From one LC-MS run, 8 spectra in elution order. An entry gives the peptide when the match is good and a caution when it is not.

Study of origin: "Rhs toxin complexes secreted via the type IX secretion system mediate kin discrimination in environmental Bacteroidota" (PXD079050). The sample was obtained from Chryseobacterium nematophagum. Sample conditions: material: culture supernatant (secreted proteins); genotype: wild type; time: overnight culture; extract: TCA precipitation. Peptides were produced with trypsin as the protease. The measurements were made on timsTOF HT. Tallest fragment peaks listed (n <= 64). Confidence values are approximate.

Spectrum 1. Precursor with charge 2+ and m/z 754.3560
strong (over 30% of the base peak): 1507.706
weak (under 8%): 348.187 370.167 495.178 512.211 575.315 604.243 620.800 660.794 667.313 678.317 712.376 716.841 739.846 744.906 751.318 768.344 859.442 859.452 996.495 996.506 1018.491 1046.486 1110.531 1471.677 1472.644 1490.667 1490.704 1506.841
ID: GPNENHFHINGGSK
Confidence: fairly confident, 90%
Alternative assignments: none close
Protein's organism: Chryseobacterium nematophagum; Precursor neutral mass: 1506.697 Da; Order not fixed by the main ion series: G1-E4, G11-K14
What each peak is: parent+ = 1507.706 | y7+ = 712.376 | y9+ = 996.506 | y6+ = 575.315 | b9+ = 1046.486 | y8+ = 859.442 | y10+ = 1110.531 | y13-H2O++ = 716.841 | b5-NH3+ = 495.178 | y4+ = 348.187 | a9+ = 1018.491 | b5+ = 512.211

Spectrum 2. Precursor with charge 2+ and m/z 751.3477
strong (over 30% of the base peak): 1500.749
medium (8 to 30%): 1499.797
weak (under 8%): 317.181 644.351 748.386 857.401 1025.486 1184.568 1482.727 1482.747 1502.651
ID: EM[Oxidation]TVNYADNTSLK
Confidence: tentative, 60%
Alternative assignments: none close
Precursor neutral mass: 1500.681 Da
What each peak is: y7+ = 748.386 | y9+ = 1025.486

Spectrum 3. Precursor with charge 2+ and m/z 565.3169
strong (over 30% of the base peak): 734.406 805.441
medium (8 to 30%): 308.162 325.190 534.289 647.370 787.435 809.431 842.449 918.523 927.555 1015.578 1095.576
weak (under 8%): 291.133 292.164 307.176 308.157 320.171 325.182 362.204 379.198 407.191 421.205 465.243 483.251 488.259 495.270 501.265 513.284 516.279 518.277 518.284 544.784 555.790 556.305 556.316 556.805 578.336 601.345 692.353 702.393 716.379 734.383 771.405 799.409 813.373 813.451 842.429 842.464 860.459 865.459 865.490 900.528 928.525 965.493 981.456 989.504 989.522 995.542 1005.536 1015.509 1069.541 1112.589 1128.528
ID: NPIASITASQK
Confidence: confident, 99%
Alternative assignments: none close
Precursor neutral mass: 1128.619 Da; Order not fixed by the main ion series: T7-A8, S9-K11
What each peak is: y8+ = 805.441 | y7+ = 734.406 | y5+ = 534.289 | y10+ = 1015.578 | y9+ = 918.523 | y6+ = 647.370 | y8-H2O+ = 787.435 | b3-NH3+ = 308.162 | b3+ = 325.190 | y3+ = 362.204 | b4-NH3+ = 379.198 | b3-H2O+ = 307.176 | parent-NH3++ = 556.805 | y5-H2O+ = 516.279 | b5-H2O+ = 465.243 | b6-H2O+ = 578.336 | b5+ = 483.251 | parent-H2O++ = 556.305

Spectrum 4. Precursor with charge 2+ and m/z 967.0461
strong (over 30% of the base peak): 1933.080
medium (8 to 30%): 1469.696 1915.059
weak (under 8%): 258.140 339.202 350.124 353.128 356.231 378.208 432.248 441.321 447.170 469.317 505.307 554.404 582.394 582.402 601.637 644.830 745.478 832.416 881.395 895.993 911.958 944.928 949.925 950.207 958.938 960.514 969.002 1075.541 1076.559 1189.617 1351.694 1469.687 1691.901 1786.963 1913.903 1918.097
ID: IKNIIYLDKNNNITEK
Confidence: fairly confident, 90%
Alternative assignments: none close
Protein's organism: Chryseobacterium nematophagum; Precursor neutral mass: 1932.078 Da; Order not fixed by the main ion series: I1-K2, Y6-L7, N10-E15
What each peak is: parent+ = 1933.080 | y14+ = 1691.901 | y11+ = 1351.694 | y9+ = 1075.541 | b5+ = 582.394 | b15+ = 1786.963 | y8+ = 960.514 | y7+ = 832.416 | b4+ = 469.317 | a4+ = 441.321 | a5+ = 554.404 | b3+ = 356.231 | b3-NH3+ = 339.202

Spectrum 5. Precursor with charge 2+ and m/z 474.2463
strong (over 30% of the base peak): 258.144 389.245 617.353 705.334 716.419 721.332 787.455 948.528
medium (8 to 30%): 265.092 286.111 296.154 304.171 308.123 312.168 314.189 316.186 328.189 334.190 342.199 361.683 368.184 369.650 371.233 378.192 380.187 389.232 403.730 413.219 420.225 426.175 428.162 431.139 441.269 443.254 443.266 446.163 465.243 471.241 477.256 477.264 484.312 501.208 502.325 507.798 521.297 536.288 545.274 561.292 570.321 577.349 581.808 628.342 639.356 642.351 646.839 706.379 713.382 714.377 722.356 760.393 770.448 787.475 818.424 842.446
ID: C[Carbamidomethyl]AVDILEK
Confidence: confident, 99%
Alternative assignments: none close
Precursor neutral mass: 946.478 Da; Order not fixed by the main ion series: L6-K8
What each peak is: y6+ = 716.419 | y7+ = 787.455 | y5+ = 617.353 | y3+ = 389.245 | y2-H2O+ = 258.144 | parent-H2O++ = 465.243 | y4+ = 502.325 | b4+ = 446.163 | b4-H2O+ = 428.162 | y4-H2O+ = 484.312 | int. VDIL = 441.269 | int. VDI = 328.189 | y3-H2O+ = 371.233

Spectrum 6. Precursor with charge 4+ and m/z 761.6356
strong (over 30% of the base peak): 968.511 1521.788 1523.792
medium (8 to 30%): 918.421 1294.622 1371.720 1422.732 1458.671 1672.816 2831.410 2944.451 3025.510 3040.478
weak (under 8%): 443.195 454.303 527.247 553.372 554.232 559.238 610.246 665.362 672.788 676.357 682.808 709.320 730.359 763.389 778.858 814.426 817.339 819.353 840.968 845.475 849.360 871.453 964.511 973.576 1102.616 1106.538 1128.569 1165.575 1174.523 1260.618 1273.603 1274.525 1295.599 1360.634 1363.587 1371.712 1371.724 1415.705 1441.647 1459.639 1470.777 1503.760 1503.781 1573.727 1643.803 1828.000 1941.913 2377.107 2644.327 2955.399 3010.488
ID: VNWNDQNHHAFPLVPGDEKEYVPLPK
Confidence: fairly confident, 90%
Alternative assignments: none close
Protein's organism: Chryseobacterium nematophagum; Precursor neutral mass: 3042.513 Da; Order not fixed by the main ion series: N4-A10, P12-L13, P15-D17, E20-Y21, P23-K26
What each peak is: y25+ = 2944.451 | b14+ = 1672.816 | b11+ = 1363.587 | b13+ = 1573.727 | y4+ = 454.303 | y24++ = 1415.705 | y15++ = 840.968 | y23+ = 2644.327 | y7+ = 845.475 | y16+ = 1828.000 | b13-NH3++ = 778.858 | y8+ = 973.576 | y5+ = 553.372 | int. PGDEK = 527.247 | y13+ = 1470.777 | b17+ = 1941.913 | y12+ = 1371.712 | y9+ = 1102.616 | b22++ = 1295.599

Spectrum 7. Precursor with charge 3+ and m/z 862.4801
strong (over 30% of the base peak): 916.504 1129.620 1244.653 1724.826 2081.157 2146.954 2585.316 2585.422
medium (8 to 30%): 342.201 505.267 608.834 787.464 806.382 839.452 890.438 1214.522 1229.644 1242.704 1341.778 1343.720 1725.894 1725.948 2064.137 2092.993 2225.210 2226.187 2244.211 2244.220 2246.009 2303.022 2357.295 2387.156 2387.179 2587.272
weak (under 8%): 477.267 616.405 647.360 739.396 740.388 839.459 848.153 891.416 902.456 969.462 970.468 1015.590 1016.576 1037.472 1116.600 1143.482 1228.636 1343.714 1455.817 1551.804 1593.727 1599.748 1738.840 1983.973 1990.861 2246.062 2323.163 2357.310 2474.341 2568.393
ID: LDIYPTKVEGQVINVEGNDKILK
Confidence: confident, 99%
Alternative assignments: none close
Precursor neutral mass: 2584.418 Da; Order not fixed by the main ion series: L1-D2, P5-G10, G17-N18, D19-K23
What each peak is: parent+ = 2585.422 | y19+ = 2081.157 | y8+ = 916.504 | y10+ = 1129.620 | b11+ = 1244.653 | y11+ = 1242.704 | b12+ = 1343.720 | b3+ = 342.201 | y20+ = 2244.220 | y7+ = 787.464 | b4+ = 505.267 | y20-H2O+ = 2226.187 | y12+ = 1341.778 | y19-NH3+ = 2064.137 | y5+ = 616.405 | y9+ = 1015.590 | y21+ = 2357.310 | a4+ = 477.267 | b10+ = 1116.600

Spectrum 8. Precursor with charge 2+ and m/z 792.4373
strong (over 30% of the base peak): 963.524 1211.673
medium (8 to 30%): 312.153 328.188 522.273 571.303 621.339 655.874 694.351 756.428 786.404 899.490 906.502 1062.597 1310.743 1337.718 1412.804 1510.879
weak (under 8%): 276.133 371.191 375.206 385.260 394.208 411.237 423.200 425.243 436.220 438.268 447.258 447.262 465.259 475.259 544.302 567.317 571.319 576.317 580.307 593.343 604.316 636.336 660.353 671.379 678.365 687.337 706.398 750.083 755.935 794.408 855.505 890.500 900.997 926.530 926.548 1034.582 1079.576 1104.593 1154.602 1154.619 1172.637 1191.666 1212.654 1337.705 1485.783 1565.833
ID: VFFQVGLVNEYLR
Confidence: confident, 99%
Alternative assignments: none close
Precursor neutral mass: 1582.860 Da; Order not fixed by the main ion series: V1-F2, L7-V8, E10-R13
What each peak is: y8+ = 963.524 | y9+ = 1062.597 | y5+ = 694.351 | b4+ = 522.273 | y11+ = 1337.718 | y7+ = 906.502 | b5+ = 621.339 | b6-H2O+ = 660.353 | b5-NH3+ = 604.316 | a5+ = 593.343 | int. FFQ = 423.200 | b6+ = 678.365 | y4+ = 580.307 | y10-H2O+ = 1172.637 | b3+ = 394.208
Probable co-eluting peptide: VLDFPVDLPTGPITSTVTVPSTAVENKPLR, charge 4, m/z 791.69; its peaks: b3+ = 328.188 | b6+ = 671.379 | b7+ = 786.404 | y7+ = 855.505 | b8+ = 899.490 | b11+ = 1154.602 | y11+ = 1211.673 | y12+ = 1310.743